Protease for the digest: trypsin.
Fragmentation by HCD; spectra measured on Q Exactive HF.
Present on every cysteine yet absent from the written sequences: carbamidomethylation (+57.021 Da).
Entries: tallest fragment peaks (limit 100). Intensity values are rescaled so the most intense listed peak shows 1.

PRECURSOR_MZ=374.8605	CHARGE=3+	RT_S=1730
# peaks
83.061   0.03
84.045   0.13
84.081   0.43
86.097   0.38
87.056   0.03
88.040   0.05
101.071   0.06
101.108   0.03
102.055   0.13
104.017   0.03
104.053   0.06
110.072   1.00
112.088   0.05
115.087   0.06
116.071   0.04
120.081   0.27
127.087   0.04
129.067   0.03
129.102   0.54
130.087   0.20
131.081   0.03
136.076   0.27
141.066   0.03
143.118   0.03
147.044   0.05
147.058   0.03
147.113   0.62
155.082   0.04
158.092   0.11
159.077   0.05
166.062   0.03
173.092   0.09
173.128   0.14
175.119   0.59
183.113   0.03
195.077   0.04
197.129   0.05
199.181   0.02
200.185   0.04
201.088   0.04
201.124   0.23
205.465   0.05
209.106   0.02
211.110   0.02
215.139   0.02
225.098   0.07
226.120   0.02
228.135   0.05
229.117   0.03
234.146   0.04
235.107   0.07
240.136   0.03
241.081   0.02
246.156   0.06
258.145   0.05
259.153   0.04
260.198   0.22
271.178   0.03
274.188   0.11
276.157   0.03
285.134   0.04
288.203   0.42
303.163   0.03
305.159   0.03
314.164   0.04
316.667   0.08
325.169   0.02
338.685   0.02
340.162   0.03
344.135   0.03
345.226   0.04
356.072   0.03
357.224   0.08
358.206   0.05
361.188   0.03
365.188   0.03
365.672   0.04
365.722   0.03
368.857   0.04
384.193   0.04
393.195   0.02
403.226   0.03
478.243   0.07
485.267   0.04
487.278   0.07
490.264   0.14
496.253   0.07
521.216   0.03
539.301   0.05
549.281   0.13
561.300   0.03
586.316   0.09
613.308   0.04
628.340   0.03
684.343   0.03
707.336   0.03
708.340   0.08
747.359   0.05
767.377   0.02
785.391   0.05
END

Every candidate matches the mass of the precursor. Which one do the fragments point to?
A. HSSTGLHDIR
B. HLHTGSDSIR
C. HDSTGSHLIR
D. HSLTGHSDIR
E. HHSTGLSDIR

Answer: D
Matched ions (b and y): 4 for A, 3 for B, 2 for C, 10 for D and 4 for E.

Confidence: 99%
Identified fragments: 175.119 y1 | 288.203 y2 | 403.226 y3 | 490.264 y4 | 314.164 y5^2+ | 684.343 y6 | 785.391 y7 | 393.195 y7^2+ | 225.098 b2 | 496.253 b5 | 158.092 y1-NH3 | 271.178 y2-NH3 | 305.159 y5-H2O^2+ | 767.377 y7-H2O | 384.193 y7-H2O^2+ | 478.243 b5-H2O | 368.857 p-H2O^3+ | 86.097 Imm-L/I | 88.040 Imm-D | 110.072 Imm-H | 112.088 Imm-R-NH3